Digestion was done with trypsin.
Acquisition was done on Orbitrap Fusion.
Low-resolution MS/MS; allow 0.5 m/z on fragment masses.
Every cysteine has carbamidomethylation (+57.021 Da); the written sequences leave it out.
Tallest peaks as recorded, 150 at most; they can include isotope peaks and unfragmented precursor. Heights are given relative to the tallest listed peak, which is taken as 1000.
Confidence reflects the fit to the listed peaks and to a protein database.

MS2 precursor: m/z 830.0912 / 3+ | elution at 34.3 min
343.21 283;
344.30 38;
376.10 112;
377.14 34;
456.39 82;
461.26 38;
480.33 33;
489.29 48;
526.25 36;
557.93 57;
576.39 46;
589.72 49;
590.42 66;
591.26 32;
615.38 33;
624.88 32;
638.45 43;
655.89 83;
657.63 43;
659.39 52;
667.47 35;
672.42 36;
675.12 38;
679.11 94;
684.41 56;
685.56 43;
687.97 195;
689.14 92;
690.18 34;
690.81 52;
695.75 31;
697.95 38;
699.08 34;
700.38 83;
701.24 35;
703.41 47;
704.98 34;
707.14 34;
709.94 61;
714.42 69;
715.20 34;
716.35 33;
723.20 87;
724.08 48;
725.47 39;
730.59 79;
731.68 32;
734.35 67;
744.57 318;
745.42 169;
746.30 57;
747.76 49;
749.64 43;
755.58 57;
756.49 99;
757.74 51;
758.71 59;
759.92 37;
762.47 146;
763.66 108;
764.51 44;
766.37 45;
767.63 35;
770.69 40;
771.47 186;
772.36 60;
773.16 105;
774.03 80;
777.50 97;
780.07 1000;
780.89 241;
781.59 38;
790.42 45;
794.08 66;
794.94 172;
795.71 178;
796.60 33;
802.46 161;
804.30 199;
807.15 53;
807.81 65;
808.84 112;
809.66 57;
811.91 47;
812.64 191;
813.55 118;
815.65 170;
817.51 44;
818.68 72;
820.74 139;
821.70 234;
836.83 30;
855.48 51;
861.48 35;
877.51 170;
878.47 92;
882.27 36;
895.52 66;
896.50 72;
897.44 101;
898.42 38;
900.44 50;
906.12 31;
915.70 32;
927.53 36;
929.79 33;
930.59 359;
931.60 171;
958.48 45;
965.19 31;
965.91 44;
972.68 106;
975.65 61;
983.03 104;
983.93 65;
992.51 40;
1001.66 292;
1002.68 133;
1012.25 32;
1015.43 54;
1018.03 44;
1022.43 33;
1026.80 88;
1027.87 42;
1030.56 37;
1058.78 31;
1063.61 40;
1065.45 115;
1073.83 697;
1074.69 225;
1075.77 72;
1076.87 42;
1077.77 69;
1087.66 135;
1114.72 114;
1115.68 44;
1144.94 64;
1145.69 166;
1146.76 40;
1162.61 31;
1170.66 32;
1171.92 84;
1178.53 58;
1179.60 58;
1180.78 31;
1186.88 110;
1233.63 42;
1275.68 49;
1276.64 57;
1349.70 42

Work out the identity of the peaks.
  343.21 y3+
  456.39 y4+
  655.89 y12++
  687.97 b11++
  744.57 b12++
  780.07 b13++
  794.94 y14++
  900.44 b7+
  930.59 y8+
  931.60 y8+ M+1
  1001.66 y9+
  1002.68 y9+ M+1
  1063.61 b8+
  1073.83 b18++
  1114.72 y10+
  1115.68 y10+ M+1
  1171.92 b20++
  1178.53 b9+
  1275.68 b10+

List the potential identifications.
MQFIHENYDPVLAVPYDIPVK (confidence 99%)

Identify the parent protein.
Alpha-1,4 glucan phosphorylase (B2M23_13420, A0AAC9QVH0), residues 206 to 226; it is shared, with other genes numbering 2.